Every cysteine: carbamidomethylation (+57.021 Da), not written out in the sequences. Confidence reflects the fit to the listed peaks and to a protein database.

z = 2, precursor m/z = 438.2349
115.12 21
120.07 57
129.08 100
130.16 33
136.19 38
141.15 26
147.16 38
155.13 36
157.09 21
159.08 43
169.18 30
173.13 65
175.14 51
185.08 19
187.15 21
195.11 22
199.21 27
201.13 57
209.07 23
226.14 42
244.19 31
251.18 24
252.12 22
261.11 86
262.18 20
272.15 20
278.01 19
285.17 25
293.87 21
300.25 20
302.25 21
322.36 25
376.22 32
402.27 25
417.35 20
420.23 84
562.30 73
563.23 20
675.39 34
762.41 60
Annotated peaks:
- 147.16: y1 +K
- 261.11: y2 +N
- 376.22: y3 +D
- 562.30: y4 +W
- 675.39: y5 +I
- 762.41: y6 +S
- 201.13: b2 +LS
- 129.08: y1-18
- 173.13: a2
- 159.08: Imm-W
- 563.23: y4 iso1
First choice: LSIWDNK - 99%
Elemental formula: C40H62N10O12; Calculated monoisotopic mass: 874.4549 Da; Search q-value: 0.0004; Protein match: Glutamate--tRNA ligase (gltX, P57173)

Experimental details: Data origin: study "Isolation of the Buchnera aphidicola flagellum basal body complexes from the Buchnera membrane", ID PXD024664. Species sampled: Buchnera aphidicola str. APS (Acyrthosiphon pisum). Sample details: strain: APS (symbiont of Acyrthosiphon pisum); material: Buchnera cells isolated from pea aphids; host: Acyrthosiphon pisum line LSR1, 4th instar. Cleavage enzyme: trypsin. Instrument | Orbitrap Fusion. Low-resolution MS/MS; allow 0.5 m/z on fragment masses.